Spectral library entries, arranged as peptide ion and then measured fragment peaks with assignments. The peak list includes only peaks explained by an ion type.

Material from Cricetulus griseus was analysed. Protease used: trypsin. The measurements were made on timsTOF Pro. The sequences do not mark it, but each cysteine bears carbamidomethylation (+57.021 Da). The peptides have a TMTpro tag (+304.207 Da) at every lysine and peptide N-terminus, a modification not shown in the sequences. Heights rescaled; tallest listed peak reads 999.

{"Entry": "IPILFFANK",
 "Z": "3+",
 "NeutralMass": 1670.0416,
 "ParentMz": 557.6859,
 "Mz": [120.082, 305.215, 390.305, 418.297, 451.323, 515.351, 565.363, 600.438, 619.365, 628.434, 636.399, 713.523, 741.516, 783.476],
 "RelativeIntensity": [999, 67, 130, 331, 62, 44, 72, 50, 14, 324, 88, 28, 161, 31],
 "ion": ["imm. F", "intact tag", "a1", "b1", "y1", "b2", "y2", "a3", "y3-NH3", "b3", "y3", "a4", "b4", "y4"]}
Assignment confidence: 0.99